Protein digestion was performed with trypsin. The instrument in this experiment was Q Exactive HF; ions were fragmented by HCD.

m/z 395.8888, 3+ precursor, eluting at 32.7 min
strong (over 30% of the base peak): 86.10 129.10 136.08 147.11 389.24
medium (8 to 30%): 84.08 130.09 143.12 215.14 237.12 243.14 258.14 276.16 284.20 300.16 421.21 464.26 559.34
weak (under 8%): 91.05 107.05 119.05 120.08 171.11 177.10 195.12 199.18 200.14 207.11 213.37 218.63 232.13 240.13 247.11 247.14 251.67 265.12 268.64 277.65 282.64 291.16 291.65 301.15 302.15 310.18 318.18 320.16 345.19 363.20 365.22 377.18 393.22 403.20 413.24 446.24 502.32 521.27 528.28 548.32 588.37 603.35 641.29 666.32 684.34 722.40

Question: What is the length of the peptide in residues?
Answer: It has 10 residues.

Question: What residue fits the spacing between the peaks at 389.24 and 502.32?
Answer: The spacing of 113.08 matches leucine or isoleucine (L/I), whose residue mass is 113.08.

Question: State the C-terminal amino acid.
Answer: It is lysine (K).

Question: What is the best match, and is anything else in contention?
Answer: AKYTYGILEK [confident]

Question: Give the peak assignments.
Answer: 136.08 = imm Y | 86.10 = imm L/I | 389.24 = y(3) | 129.10 = y(1)-H2O | 147.11 = y(1) | 559.34 = y(5) | 84.08 = imm K-NH3 | 258.14 = y(2)-H2O | 143.12 = internal GI-CO | 130.09 = y(1)-NH3 | 276.16 = y(2) | 237.12 = internal YT-CO | 215.14 = internal LE-CO | 464.26 = b(4) | 243.14 = internal LE | 284.20 = internal GIL | 502.32 = y(4) | 684.34 = b(6) | 171.11 = internal GI | 345.19 = b(3)-H2O | 200.14 = b(2) | 363.20 = b(3) | 446.24 = b(4)-H2O | 393.22 = internal KYT | 195.12 = y(3)²⁺ | 413.24 = internal GILE | 247.11 = internal YT-H2O | 265.12 = internal YT | 251.67 = y(4)²⁺

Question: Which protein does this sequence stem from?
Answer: Small ribosomal subunit protein uS4 (rpsD, A0A1H4NC46, Maribacter dokdonensis), residues 58 to 67; number of other genes with the same peptide: 1.

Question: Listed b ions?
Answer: b2, b3, b4 and b6.

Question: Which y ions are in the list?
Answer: y1, y2, y3, y4 and y5.